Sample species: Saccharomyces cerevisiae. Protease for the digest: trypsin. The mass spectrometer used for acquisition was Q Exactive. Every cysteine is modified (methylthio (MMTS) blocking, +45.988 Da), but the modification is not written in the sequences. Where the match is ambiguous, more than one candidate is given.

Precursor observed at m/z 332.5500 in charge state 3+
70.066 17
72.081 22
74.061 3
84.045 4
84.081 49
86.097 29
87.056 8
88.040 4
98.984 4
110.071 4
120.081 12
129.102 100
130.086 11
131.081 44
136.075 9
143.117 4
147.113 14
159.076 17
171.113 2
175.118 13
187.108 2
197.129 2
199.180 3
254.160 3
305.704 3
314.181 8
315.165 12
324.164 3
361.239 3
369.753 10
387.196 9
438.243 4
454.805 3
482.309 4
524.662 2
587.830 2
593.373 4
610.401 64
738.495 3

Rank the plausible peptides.
SAVKPRPLK
Estimated probability: 99%
Other contenders: none close

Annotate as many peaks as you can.
129.102: y1-18, 610.401: y5, 84.081: imm(K-17), 131.081: a2, 86.097: imm(L/I), 72.081: imm(V), 159.076: b2, 70.066: imm(P), 147.113: y1, 130.086: y1-17, 369.753: y6^2, 143.117: internal AV-28, 593.373: y5-17, 74.061: y1^2, 454.805: y8^2, 361.239: y6-17^2, 738.495: y6, 254.160: internal PR, 305.704: y5^2, 171.113: internal AV